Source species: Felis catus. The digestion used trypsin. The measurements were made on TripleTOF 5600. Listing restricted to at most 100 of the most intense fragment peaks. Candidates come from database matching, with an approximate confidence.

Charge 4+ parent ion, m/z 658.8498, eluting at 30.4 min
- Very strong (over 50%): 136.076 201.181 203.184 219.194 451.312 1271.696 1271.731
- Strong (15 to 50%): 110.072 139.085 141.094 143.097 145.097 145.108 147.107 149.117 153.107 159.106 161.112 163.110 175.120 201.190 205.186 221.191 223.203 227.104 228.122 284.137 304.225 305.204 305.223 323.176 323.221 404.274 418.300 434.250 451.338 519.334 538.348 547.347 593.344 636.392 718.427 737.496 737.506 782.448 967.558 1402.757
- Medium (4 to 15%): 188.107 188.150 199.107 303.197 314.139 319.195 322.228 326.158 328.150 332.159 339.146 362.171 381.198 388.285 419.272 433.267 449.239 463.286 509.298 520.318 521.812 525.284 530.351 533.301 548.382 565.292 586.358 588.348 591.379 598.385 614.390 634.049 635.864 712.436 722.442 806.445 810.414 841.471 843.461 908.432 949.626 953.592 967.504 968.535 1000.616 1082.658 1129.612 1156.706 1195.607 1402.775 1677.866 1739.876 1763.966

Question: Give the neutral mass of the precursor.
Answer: It is 2631.370 Da, since (m/z − 1.00728) × 4 gives that value.

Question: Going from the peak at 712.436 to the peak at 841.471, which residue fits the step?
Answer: The observed gap, 129.035, agrees with the residue mass of glutamate (E), 129.043.

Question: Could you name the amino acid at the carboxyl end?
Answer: Lysine (K)

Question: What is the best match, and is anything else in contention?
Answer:
* [iTRAQ8plex]-K[iTRAQ8plex]AGYQDMPEYENFK[iTRAQ8plex] - 0.99

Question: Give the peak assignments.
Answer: 136.08 is imm(Y); 451.31 is y1; 598.39 is y2; 712.44 is y3; 737.51 is b1; 841.47 is y4; 1156.71 is b5; 1271.73 is b6; 1402.76 is b7